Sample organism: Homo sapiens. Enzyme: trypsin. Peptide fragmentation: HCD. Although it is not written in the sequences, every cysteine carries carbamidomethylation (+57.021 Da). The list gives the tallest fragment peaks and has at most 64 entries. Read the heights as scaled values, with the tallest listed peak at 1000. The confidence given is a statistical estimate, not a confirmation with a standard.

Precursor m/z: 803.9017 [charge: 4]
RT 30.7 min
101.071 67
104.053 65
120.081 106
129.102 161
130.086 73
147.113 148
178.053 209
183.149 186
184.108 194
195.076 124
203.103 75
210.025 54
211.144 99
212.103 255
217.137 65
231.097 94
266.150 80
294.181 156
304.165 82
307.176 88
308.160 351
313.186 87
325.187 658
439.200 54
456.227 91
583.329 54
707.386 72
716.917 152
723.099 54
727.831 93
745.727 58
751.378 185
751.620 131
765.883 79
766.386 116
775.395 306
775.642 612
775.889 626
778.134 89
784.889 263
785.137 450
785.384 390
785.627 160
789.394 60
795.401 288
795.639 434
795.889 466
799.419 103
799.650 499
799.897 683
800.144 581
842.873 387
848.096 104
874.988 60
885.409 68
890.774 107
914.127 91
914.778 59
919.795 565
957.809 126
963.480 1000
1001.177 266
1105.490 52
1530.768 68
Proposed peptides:
1. NPIMSQCFDRSELSDKKRPETVATQFK, 90%
Chemical formula: C137H222N40O45S2
Matched intensity: 59%
Backbone bonds with an ion: 12 of 26
Protein match: Unconventional myosin-Ic (MYO1C, O00159)
Protein positions: 579-605
Neutral mass: 3211.578 Da
Annotation:
ion	m/z
imm(Q)	101.071
imm(M)	104.053
imm(F)	120.081
y1-H2O	129.102
y1-NH3	130.086
y1	147.113
a2	184.108
b2-NH3	195.076
b2	212.103
y2	294.181
b3-H2O	307.176
b3-NH3	308.160
b3	325.187
b4-NH3	439.200
b4	456.227
y15 3+	583.329
y18 3+	707.386
y12 2+	716.917
y19 3+	745.727
y26 4+	775.395
y26 4+ isotope	775.642
y26 4+ 2nd isotope	775.889
precursor-NH3 4+	799.650
precursor-NH3 4+ isotope	799.897
precursor-NH3 4+ 2nd isotope	800.144
y21 3+	848.096
y22 3+	890.774
y23 3+	919.795
y24 3+	963.480